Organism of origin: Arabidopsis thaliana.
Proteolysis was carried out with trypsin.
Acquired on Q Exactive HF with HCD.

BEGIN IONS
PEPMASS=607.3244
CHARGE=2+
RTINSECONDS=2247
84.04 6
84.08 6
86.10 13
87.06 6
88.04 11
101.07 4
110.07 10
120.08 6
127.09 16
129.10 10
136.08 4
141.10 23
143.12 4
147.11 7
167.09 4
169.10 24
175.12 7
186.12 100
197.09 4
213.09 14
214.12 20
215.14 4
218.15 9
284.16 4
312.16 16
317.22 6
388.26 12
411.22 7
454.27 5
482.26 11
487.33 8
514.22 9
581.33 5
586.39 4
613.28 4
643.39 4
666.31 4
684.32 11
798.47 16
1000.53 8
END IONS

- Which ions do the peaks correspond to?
  147.11 = y1, 218.15 = y2, 317.22 = y3, 388.26 = y4, 487.33 = y5, 586.39 = y6, 798.47 = y8, 1000.53 = y10, 214.12 = b2, 129.10 = y1-H2O, 197.09 = b2-NH3, 87.06 = a1, 186.12 = a2, 213.09 = internal DP, 312.16 = internal PDV, 411.22 = internal PDVV, 482.26 = internal PDVVA, 581.33 = internal PDVVAV, 84.08 = imm K-NH3, 88.04 = imm D

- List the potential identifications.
  NVSDPDVVAVAK
Certainty: 99%

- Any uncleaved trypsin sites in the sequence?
  The peptide contains none.

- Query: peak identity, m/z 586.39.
  Identity of m/z 586.39: y6 - the last 6 residues (VVAVAK), charge 1+.

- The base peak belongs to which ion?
  The peak at m/z 186.12 is a2: the first 2 residues (NV), charge 1+, minus CO.

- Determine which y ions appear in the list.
  y1, y2, y3, y4, y5, y6, y8 and y10.